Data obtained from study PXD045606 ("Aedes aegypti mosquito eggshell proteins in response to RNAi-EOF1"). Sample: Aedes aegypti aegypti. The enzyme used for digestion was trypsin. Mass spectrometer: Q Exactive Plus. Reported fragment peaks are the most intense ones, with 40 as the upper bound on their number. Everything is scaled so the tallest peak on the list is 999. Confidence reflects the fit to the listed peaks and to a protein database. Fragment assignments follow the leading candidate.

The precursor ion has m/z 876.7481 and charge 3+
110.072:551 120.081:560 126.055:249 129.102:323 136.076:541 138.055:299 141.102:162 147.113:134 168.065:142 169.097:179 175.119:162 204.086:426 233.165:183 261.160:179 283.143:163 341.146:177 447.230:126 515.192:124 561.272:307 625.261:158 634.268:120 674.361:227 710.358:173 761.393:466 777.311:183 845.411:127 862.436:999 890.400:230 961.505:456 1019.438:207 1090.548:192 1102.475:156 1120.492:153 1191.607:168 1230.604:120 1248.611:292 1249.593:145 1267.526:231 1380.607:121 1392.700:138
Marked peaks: {"imm(H)": 110.072, "imm(F)": 120.081, "imm(Y)": 136.076, "y1": 175.119, "a2": 283.143, "y4": 447.230, "y5": 561.272, "b10-H2O++": 625.261, "b10++": 634.268, "y6": 674.361, "y7": 761.393, "b6": 777.311, "y8-NH3": 845.411, "y8": 862.436, "b7": 890.400, "y9": 961.505, "b8": 1019.438, "y10": 1090.548, "b9-H2O": 1102.475, "b9": 1120.492, "y11": 1191.607, "y12-H2O": 1230.604, "y12": 1248.611, "b10": 1267.526, "b11": 1380.607}
Top candidate: FYAEHEIETM(+15.99)IGTEVTSLNSANR, 0.99
Chemical formula: C112H174N30O41S | Explained intensity: 70% | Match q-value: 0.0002 | Neutral mass: 2627.222 Da